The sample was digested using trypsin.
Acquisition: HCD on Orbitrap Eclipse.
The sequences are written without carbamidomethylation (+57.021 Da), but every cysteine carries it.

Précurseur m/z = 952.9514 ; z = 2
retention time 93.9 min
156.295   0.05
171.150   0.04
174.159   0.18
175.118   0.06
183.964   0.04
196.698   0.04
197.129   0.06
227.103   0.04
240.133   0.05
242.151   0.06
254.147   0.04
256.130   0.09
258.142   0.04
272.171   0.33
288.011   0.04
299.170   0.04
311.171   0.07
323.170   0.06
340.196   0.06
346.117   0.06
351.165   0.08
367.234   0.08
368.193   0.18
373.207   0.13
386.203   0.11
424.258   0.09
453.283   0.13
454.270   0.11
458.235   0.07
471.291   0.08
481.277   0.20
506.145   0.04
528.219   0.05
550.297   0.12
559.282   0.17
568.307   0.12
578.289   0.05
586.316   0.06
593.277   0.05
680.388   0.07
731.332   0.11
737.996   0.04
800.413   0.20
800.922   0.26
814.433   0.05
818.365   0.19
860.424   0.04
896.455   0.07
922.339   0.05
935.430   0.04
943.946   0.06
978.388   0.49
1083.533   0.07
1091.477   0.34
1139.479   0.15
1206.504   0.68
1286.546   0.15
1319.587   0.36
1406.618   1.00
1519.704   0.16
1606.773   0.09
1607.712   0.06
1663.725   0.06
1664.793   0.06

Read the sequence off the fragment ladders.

The precursor ion (m/z 952.9514, charge 2+) has a neutral mass of 1903.888 Da.

y series | from C-terminus | start H2O + H+ (19.018):
y1 175.118: +156.100 = R
y2 272.171: +97.053 = P
y(n) 458.235: +186.064 = tentatively W, or A + D, or E + G, order unknown
y(n) 559.282: +101.047 = T
y(n) 731.332: +172.050 = tentatively D + G, order unknown
y(n) 818.365: +87.033 = S
y(n) 978.388: +160.023 = C(+57.02)
y(n) 1091.477: +113.089 = L/I
y(n) 1206.504: +115.027 = D
y(n) 1319.587: +113.083 = L/I
y(n) 1406.618: +87.031 = S
y(n) 1519.704: +113.086 = L/I
From the end of the y ladder to the whole peptide (MH+): 385.19 = a gap, not read here

b-ion ladder, read starting at the N-terminus, from a single proton (1.007):
b(n) 242.151: +241.144 = tentatively L/I + Q, order unknown
b(n) 299.170: +57.019 = G
b(n) 386.203: +87.033 = S
b(n) 586.316: +200.113 = tentatively L/I + S, or T + V, order unknown
b(n) 814.433: +228.117 = tentatively D + L/I, or E + V, order unknown

From these steps alone: <gap 241.144>GSLSLDLCS<gap 172.050>T<gap 186.064>PR. I and L are not distinguished.

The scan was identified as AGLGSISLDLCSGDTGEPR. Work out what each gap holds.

Gap 241.144 -> AGL (241.143)
Gap 172.050 -> GD (172.048)
Gap 186.064 -> GE (186.064)
The peptide's calculated mass is 1903.895 Da.

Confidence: 0.99
Assigned peaks: 175.118 y1+; 227.103 int. EP; 240.133 int. LGS-H2O; 242.151 b3+; 258.142 int. LGS; 272.171 y2+; 299.170 b4+; 368.193 b5-H2O+; 386.203 b5+; 458.235 y4+; 481.277 b6-H2O+; 559.282 y5+; 568.307 b7-H2O+; 586.316 b7+; 731.332 y7+; 814.433 b9+; 818.365 y8+; 943.946 parent-H2O++; 978.388 y9+; 1091.477 y10+; 1206.504 y11+; 1319.587 y12+; 1406.618 y13+; 1519.704 y14+